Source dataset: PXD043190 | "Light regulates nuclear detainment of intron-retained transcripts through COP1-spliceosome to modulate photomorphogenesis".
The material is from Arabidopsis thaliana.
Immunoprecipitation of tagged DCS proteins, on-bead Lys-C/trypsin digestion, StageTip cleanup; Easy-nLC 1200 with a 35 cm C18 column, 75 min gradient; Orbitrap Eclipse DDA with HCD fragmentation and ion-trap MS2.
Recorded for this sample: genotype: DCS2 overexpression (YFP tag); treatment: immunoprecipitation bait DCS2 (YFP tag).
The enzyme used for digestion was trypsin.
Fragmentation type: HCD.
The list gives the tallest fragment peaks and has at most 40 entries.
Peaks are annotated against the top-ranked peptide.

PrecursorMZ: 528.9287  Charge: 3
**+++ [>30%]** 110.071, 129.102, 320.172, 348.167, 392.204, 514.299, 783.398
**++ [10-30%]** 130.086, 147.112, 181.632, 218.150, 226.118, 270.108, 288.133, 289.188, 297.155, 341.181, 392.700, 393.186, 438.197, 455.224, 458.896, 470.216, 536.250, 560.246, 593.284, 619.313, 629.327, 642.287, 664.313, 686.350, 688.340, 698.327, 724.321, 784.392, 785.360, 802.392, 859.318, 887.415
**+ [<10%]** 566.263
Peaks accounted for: 147.112: y1, 218.150: y2, 289.188: y3, 514.299: y5, 629.327: y6, 686.350: y7, 783.398: y8, 392.204: y8++, 619.313: y12++, 458.896: y13+++, 348.167: b3, 560.246: b5, 688.340: b6, 802.392: b7, 536.250: b10++, 129.102: y1-H2O, 130.086: y1-NH3, 785.360: b7-NH3, 393.186: b7-NH3++, 470.216: b9-NH3++, 320.172: a3, 226.118: int PQ, 270.108: int PGD, 297.155: int PQA, 341.181: int PDK, 455.224: int PDKN, 110.071: H immonium
Peptide matches: {"[Gln->pyro-Glu]-QVHPDKNPGDPQAAK": "99%"}
Modifications: cyclisation to pyroglutamate on the N-terminus | Calculated monoisotopic mass: 1583.7692 Da | Mass error: -3.1 ppm | Intensity explained: 78% | Bonds covered: 11 of 14 | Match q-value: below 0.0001 | From protein: (thale cress) hypothetical protein (At4g39150, A0A384LIF6) | Neutral mass: 1583.764 Da | Order taken from the database: Q1-V2, P4-D5, P11-Q12